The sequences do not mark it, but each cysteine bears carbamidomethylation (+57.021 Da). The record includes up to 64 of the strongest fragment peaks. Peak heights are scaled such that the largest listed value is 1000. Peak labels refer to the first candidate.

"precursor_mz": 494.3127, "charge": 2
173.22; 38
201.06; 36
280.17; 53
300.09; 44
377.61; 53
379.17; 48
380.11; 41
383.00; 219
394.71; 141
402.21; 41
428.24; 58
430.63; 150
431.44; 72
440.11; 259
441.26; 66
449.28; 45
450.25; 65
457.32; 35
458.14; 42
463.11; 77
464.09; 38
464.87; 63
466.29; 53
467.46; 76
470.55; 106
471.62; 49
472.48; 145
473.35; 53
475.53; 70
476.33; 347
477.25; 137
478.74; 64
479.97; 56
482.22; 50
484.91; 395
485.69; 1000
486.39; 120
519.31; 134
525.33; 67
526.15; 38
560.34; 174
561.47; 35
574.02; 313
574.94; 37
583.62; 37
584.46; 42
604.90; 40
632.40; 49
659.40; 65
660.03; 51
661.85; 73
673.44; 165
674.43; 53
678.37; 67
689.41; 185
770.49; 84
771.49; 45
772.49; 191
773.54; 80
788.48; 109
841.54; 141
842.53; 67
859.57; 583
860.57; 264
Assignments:
- y4, 402.21
- b4, 428.24
- y9^2, 430.63
- precursor-18^2, 485.69
- y6, 560.34
- y6 isotope, 561.47
- y7, 673.44
- y7 isotope, 674.43
- b8, 770.49
- b8 isotope, 771.49
- y8, 772.49
- y8 isotope, 773.54
- b9, 841.54
- y9, 859.57
- y9 isotope, 860.57
Call: KSVLSAALAK (near certain)
PTMs: none | Calculated monoisotopic mass: 986.6124 Da | Error: -1.6 ppm | Explained intensity: 40% | Species: Mus musculus | Neutral mass: 986.611 Da | Order taken from the database: S5-A6, A7-L8

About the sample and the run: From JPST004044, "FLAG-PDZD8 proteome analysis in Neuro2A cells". Sampled organism(s): Mus musculus. Experimental condition: strain: Neuro2A; material: cells; extract: FLAG immunoprecipitate. Cleaved with trypsin. The spectra were recorded on LTQ Orbitrap. Fragment m/z values are accurate only to about 0.5.